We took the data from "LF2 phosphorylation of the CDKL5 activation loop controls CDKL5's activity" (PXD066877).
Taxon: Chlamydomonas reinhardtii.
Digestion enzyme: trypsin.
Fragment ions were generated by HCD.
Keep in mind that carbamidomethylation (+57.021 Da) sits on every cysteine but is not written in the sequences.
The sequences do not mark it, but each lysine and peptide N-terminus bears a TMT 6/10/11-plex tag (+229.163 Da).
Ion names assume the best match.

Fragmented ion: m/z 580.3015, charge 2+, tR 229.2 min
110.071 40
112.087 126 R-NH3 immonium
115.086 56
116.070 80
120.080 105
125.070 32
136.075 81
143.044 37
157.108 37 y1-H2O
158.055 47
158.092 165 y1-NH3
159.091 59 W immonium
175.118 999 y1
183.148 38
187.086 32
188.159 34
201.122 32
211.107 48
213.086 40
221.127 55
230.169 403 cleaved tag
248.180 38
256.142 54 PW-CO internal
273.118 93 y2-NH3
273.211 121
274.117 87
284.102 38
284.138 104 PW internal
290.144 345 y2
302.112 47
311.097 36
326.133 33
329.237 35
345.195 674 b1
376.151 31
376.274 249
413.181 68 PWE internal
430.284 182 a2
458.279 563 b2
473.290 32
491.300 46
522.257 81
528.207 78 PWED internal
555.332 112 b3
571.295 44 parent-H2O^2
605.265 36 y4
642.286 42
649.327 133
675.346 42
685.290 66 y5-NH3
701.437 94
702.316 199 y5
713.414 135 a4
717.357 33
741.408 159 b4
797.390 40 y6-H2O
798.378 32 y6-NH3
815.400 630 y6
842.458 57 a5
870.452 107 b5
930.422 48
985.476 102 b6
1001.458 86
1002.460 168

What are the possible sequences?
  DLPWEDR [99%]

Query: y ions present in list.
y1, y2, y4, y5 and y6.

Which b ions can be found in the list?
b1, b2, b3, b4, b5 and b6.

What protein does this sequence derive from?
Uncharacterized protein (CHLRE_07g317850v5, A8I6L8), residues 385 to 391.

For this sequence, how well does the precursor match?
The theoretical value, m/z 580.3009, yields a relative error of +1.1 ppm.